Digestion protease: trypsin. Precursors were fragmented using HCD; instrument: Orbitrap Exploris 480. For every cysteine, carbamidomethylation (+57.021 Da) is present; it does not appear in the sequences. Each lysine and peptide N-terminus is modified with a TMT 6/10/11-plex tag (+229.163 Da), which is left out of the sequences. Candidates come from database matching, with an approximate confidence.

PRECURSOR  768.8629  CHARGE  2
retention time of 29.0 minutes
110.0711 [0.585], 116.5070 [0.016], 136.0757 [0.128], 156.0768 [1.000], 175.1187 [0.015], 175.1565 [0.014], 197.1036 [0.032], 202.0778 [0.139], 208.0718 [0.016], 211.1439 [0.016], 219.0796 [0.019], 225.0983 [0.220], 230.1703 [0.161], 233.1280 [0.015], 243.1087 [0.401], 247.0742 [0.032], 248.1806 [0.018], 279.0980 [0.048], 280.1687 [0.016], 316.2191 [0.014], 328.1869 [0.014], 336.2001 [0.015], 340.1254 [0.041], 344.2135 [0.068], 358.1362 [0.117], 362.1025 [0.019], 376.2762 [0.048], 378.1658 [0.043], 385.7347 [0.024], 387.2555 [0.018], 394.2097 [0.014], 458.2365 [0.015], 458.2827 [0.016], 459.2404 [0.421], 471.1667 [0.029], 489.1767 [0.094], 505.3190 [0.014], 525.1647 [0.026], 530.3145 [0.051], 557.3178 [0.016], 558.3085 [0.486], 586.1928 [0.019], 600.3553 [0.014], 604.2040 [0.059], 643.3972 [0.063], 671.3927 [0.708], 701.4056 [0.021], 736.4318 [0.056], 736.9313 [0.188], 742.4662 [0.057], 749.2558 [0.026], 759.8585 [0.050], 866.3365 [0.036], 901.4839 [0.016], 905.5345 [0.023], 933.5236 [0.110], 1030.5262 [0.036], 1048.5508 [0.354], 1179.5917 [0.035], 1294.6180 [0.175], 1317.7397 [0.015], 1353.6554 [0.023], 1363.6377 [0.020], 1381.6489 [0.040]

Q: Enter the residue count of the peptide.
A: The peptide has 11 residues.

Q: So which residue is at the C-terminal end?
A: Histidine, symbol H.

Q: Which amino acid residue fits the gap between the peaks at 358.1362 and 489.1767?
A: Gap 131.0405: methionine (M), residue mass 131.0405.

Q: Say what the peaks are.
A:
- 156.0768: y1 +H
- 243.1087: y2 +S
- 358.1362: y3 +D
- 489.1767: y4 +M
- 604.2040: y5 +D
- 866.3365: y7 +VY
- 344.2135: b1 +N
- 459.2404: b2 +D
- 558.3085: b3 +V
- 671.3927: b4 +I
- 933.5236: b6 +VY
- 1048.5508: b7 +D
- 1179.5917: b8 +M
- 1294.6180: b9 +D
- 1381.6489: b10 +S
- 225.0983: y2-18
- 340.1254: y3-18
- 471.1667: y4-18
- 586.1928: y5-18
- 749.2558: y6-18
- 1363.6377: b10-18
- 316.2191: a1
- 530.3145: a3
- 643.3972: a4
- 905.5345: a6
- 1353.6554: a10
- 759.8585: p-18^2
- 219.0796: internal DM-28
- 247.0742: internal DM
- 279.0980: internal YD
- 328.1869: internal DVI
- 362.1025: internal DMD
- 378.1658: internal VYD
- 525.1647: internal YDMD
- 110.0711: imm H
- 136.0757: imm Y
- 230.1703: tag ion

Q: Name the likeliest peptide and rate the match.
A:
* NDVIVYDMDSH - very high

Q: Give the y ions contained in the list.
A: y1, y2, y3, y4, y5 and y7.

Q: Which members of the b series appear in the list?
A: b1, b2, b3, b4, b6, b7, b8, b9 and b10.

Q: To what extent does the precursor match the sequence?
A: The calculated m/z is 768.8637, so the error is -1.1 ppm.